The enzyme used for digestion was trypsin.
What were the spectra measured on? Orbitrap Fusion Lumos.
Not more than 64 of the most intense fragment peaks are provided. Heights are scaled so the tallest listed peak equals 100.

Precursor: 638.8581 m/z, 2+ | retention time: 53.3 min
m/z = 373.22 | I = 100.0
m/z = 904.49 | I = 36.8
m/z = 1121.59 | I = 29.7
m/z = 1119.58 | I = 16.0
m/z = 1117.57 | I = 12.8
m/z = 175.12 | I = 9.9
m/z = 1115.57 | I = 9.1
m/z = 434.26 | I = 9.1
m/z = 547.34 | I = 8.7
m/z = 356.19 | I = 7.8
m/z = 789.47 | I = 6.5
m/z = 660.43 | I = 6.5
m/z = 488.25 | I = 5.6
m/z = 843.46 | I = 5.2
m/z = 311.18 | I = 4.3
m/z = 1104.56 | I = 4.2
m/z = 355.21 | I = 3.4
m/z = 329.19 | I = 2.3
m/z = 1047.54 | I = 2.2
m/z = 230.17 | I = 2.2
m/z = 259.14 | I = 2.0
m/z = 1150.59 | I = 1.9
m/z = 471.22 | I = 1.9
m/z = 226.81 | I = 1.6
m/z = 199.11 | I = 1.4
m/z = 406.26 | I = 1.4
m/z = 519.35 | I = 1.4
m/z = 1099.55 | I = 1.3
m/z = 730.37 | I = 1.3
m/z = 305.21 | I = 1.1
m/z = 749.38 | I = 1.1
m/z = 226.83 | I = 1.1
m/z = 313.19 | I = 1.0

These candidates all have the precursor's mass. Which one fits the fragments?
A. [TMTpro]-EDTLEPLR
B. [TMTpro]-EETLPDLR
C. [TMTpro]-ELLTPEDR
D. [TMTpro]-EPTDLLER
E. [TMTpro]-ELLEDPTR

It's E: [TMTpro]-ELLEDPTR. The b and y ions that match come to 3 for A, 3 for B, 6 for C, 3 for D and 10 for E.

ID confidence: 99%
Labelled peaks: {"373.22": "y3+", "904.49": "b5+", "175.12": "y1+", "434.26": "b1+", "547.34": "b2+", "356.19": "y3-NH3+", "789.47": "b4+", "660.43": "b3+", "488.25": "y4+", "843.46": "y7+", "355.21": "y3-H2O+", "259.14": "y2-NH3+", "471.22": "y4-NH3+", "199.11": "internal PT", "406.26": "a1+", "519.35": "a2+", "730.37": "y6+", "305.21": "cleaved tag"}